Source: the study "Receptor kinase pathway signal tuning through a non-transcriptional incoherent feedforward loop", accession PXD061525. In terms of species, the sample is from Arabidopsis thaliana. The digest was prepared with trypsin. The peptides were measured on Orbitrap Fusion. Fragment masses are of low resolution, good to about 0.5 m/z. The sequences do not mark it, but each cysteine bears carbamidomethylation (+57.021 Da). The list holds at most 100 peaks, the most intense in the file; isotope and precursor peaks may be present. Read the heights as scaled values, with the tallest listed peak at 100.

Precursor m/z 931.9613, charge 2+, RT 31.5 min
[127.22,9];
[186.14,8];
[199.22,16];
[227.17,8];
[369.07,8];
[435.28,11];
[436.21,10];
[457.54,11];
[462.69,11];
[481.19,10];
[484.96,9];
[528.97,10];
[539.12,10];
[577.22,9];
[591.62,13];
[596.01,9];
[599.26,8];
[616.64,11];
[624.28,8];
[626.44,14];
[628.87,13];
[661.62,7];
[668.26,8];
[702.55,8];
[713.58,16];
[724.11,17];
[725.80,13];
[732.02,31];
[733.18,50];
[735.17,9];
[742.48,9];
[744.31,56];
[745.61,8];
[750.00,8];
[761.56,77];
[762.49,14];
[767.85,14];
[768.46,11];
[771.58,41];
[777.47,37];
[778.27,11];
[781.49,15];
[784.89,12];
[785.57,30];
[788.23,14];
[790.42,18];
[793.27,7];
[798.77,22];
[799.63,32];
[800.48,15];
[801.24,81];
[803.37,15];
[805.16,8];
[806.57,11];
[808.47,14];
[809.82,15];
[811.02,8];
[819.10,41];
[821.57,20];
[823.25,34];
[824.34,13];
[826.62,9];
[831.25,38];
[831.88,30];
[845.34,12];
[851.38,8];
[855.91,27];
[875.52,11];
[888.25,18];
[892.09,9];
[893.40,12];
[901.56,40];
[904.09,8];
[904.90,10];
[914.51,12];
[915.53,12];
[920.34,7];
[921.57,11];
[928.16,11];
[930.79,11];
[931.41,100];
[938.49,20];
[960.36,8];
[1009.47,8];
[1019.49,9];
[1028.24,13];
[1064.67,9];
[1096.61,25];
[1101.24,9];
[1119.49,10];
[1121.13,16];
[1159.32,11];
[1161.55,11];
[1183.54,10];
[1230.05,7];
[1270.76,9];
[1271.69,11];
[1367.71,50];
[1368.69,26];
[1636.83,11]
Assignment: IIDGPPSSSAGHPEEIEK
Reliability: high, 99%
Precursor error: +1.2 ppm
Share of listed intensity explained: 25%
Measured neutral mass: 1861.908 Da
Stretches of unproven order: G11-H12, P13-K18
Annotation:
744.31,y6
938.49,y8
1009.47,y9
1096.61,y10
1183.54,y11
1270.76,y12
1367.71,y13
733.18,y14(2+)
761.56,y15(2+)
1636.83,y16
819.10,y16(2+)
875.52,y17(2+)
227.17,b2
1119.49,b12
921.57,y8-NH3
199.22,a2
1368.69,y13 iso1